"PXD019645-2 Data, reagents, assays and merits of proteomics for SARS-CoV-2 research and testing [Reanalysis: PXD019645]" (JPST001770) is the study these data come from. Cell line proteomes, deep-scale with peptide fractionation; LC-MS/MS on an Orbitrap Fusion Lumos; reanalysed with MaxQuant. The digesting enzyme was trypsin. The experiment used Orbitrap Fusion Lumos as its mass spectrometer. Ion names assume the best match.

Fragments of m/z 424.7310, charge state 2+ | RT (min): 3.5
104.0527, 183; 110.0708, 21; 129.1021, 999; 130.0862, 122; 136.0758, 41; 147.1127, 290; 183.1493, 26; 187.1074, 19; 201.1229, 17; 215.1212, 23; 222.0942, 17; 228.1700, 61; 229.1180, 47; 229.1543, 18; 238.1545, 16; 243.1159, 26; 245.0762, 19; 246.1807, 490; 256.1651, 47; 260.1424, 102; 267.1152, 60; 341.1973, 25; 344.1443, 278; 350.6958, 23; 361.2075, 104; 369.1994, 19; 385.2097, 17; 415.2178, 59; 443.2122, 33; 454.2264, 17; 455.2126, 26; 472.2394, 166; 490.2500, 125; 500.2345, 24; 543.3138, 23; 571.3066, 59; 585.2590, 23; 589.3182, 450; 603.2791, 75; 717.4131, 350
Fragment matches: 104.05 [Imm-M], 129.10 [y1-H2O], 130.09 [y1-NH3], 147.11 [y1], 201.12 [internal VE-CO], 228.17 [y2-H2O], 229.12 [internal VE], 229.15 [y2-NH3], 243.12 [b2-NH3], 245.08 [internal ED], 246.18 [y2], 260.14 [b2], 341.20 [b3-H2O], 344.14 [internal VED], 350.70 [y6-NH3 2+], 361.21 [y3], 443.21 [internal VEDV], 472.24 [y4-H2O], 490.25 [y4], 571.31 [y5-H2O], 589.32 [y5], 603.28 [b5], 717.41 [y6]
Best match: MKVEDVK (confidence 99%)
Mass error: +0.1 ppm | Intensity explained: 89% | Bond coverage: 6 of 6 | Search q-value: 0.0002 | Measured neutral mass: 847.447 Da